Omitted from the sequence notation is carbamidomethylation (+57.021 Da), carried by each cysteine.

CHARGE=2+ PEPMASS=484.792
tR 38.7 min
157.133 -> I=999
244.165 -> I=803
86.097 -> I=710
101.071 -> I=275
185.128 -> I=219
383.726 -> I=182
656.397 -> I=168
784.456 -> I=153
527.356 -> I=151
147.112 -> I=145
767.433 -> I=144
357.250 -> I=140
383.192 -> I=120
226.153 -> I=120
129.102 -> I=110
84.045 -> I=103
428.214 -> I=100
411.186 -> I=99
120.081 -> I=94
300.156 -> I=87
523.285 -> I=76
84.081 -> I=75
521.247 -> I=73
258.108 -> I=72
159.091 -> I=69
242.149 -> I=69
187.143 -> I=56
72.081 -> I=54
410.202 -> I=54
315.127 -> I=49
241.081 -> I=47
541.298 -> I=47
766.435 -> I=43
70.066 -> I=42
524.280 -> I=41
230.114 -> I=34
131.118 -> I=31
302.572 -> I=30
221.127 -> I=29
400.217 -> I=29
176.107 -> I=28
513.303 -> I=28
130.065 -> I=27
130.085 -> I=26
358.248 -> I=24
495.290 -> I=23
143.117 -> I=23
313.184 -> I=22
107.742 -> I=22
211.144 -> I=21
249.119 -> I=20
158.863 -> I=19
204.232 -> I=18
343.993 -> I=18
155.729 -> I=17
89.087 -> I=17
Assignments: y1 +K = 147.112, y2 +P = 244.165, y3 +L = 357.250, y5 +GL = 527.356, y6 +E = 656.397, y7 +Q = 784.456, b2 +AL = 185.128, b3 +Q = 313.184, y1-H2O = 129.102, y1-NH3 = 130.085, y2-H2O = 226.153, y7-NH3 = 767.433, y7-H2O++ = 383.726, a2 = 157.133, internal LP = 211.144, internal QE-CO = 230.114, internal LQ = 242.149, internal QE = 258.108, internal EGL = 300.156, internal QEG = 315.127, internal LQEG = 428.214, imm P = 70.066, imm E-H2O = 84.045, imm K-NH3 = 84.081, imm L/I = 86.097, imm Q = 101.071
Best hit: ALQEGLLPK (very high)
Monoisotopic mass: 967.5702 Da; Share of listed intensity explained: 80%; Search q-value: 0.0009; Species: Aspergillus brasiliensis; Neutral mass: 967.569 Da; Residues the ladder does not order: A1-L2, G5-L6

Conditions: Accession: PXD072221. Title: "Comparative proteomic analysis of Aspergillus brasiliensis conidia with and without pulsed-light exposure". The sample under study is from Aspergillus brasiliensis CBS 101740. The protein sample was treated with trypsin for digestion. The spectra were recorded on Q Exactive HF.